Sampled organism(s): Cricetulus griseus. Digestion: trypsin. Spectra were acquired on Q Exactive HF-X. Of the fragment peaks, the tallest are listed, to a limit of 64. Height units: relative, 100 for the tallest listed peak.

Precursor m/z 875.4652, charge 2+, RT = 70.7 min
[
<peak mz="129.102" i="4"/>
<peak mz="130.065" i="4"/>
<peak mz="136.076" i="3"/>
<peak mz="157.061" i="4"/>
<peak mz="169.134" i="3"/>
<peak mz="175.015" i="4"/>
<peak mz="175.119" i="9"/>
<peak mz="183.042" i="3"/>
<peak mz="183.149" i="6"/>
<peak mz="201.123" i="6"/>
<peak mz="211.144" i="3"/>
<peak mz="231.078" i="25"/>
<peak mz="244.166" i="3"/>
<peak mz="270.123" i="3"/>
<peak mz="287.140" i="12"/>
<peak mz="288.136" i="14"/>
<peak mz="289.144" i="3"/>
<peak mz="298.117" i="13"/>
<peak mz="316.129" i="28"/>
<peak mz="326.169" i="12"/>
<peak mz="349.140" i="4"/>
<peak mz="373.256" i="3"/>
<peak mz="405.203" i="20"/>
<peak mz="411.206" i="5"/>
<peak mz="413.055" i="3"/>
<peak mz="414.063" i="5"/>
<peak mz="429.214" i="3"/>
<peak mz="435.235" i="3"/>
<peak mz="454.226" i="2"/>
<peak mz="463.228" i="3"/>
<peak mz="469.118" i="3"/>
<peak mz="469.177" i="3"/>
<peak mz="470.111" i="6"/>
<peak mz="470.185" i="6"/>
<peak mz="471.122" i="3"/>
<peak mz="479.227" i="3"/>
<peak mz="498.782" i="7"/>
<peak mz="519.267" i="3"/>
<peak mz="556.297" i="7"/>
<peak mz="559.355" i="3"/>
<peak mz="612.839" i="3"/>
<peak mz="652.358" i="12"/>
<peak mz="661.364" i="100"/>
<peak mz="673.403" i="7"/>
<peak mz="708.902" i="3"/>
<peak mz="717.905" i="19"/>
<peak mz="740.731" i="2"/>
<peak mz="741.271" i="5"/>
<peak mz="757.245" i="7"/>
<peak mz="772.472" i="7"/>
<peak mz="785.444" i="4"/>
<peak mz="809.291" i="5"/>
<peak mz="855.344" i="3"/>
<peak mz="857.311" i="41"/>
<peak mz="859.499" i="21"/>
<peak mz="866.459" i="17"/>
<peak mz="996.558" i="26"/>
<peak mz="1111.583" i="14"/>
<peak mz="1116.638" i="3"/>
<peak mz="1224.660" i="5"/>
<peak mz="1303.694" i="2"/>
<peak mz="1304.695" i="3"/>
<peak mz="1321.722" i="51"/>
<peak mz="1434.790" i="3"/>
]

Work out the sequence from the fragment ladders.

Given a precursor m/z of 875.4652 and a charge of 2+, the neutral mass equals 1748.916 Da.

y series, C-terminal residue first, counted from water plus a proton (19.018):
y1 175.119: +156.101 = R
y3 373.256: +198.137 = a mass that would fit V + V
y(n) 559.355: +186.099 = a gap that may be W, or S + V (this step gives no order)
y(n) 673.403: +114.048 = N
y(n) 772.472: +99.069 = V
y(n) 859.499: +87.027 = S
y(n) 996.558: +137.059 = H
y(n) 1111.583: +115.025 = a mass that would fit D
y(n) 1224.660: +113.077 = L/I
y(n) 1321.722: +97.062 = P
Mass difference, last y ion to MH+: 428.20 = a gap that this step does not resolve

The b series is read from the N-terminus and starts from a proton (1.007):
b2 316.129: +315.122 = a gap that may be E + W (this step gives no order)
b3 429.214: +113.085 = L/I

So far the sequence reads [315.122 Da]LPL[115.025 Da]HSVN[186.099 Da][198.137 Da]R, with masses in place of the unread parts. Leu and Ile weigh the same, so both are written L.

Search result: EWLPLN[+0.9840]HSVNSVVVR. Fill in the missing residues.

315.122 Da is EW, whose residues add up to 315.122.
115.025 Da is N[+0.9840], whose residues add up to 115.027.
186.099 Da is SV, whose residues add up to 186.100.
198.137 Da is VV, whose residues add up to 198.137.
The whole peptide comes to 1748.921 Da, against 1748.916 measured.

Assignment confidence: near certain
Peak assignments: 175.119: y1 | 373.256: y3 | 559.355: y5 | 673.403: y6 | 772.472: y7 | 859.499: y8 | 996.558: y9 | 498.782: y9++ | 1111.583: y10 | 556.297: y10++ | 1224.660: y11 | 612.839: y11++ | 1321.722: y12 | 661.364: y12++ | 717.905: y13++ | 316.129: b2 | 429.214: b3 | 1304.695: y12-NH3 | 652.358: y12-H2O++ | 708.902: y13-H2O++ | 298.117: b2-H2O | 411.206: b3-H2O | 288.136: a2 | 866.459: precursor-H2O++ | 183.149: internal-LP-CO | 211.144: internal-LP | 326.169: internal-PLN[+0.9840] | 463.228: internal-PLN[+0.9840]H